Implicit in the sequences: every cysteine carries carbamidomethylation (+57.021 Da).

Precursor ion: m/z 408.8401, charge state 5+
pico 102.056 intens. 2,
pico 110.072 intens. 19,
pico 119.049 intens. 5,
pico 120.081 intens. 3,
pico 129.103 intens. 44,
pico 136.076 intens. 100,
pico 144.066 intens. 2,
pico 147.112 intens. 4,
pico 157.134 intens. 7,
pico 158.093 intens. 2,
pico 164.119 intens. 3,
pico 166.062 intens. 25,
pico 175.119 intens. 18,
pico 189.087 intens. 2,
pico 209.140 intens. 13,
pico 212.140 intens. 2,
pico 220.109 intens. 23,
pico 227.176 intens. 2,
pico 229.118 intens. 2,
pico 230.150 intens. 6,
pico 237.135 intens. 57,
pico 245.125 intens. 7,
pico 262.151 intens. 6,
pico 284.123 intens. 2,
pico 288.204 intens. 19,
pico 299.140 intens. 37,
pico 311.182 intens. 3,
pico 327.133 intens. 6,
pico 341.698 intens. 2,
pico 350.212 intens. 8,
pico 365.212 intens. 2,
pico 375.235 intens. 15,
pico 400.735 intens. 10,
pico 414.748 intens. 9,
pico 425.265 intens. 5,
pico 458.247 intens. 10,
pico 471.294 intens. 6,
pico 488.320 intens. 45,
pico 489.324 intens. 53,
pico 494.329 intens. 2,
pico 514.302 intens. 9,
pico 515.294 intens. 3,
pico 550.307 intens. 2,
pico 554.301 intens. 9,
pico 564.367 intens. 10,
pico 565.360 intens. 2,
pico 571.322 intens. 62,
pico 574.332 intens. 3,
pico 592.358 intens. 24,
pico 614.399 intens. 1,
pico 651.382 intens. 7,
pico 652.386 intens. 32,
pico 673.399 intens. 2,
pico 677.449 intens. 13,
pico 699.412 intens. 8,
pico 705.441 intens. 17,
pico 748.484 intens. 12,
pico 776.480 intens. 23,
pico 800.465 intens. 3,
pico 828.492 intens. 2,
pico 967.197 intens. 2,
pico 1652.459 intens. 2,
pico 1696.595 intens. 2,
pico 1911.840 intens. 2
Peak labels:
  175.12 y1 +R
  288.20 y2 +I
  514.30 y4 +PE
  571.32 y5 +G
  699.41 y6 +K
  350.21 y6^2
  800.47 y7 +T
  400.74 y7^2
  458.25 y8^2 +D
  550.31 y10^2 +AL
  237.14 b2 +VH
  828.49 b8
  414.75 b8^2
  471.29 b9^2 +I
  158.09 y1-NH3
  554.30 y5-NH3
  341.70 y6-NH3^2
  209.14 a2
  284.12 int(GPE)
  311.18 int(PGR)
  592.36 int(PGRPIA)
  102.06 Imm-E
  110.07 Imm-H
Potential peptides:
  VHPGRPIAIALDTKGPEIR (confidence 99%)
Modified residues: none; Chemical formula: C91H154N28O25; Monoisotopic mass: 2039.1640 Da; Error: +0.1 ppm; Matched intensity: 36%; Bonds covered: 10 of 18; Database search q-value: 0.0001; Taxon: Neurospora crassa; Stretches of unproven order: V1-H2, P3-A8, A10-L11, P16-E17

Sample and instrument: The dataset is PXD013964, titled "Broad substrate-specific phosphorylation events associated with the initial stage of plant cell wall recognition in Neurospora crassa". The sample originates from Neurospora crassa. Sample details: strain: FGSC 2489; genotype: wild type; medium: Vogel's salts, pre-grown on 2% sucrose; treatment: D-xylose; dose: 2 mM; time: 2 minute. Enzyme used for proteolysis: trypsin. Spectrometer: Q Exactive.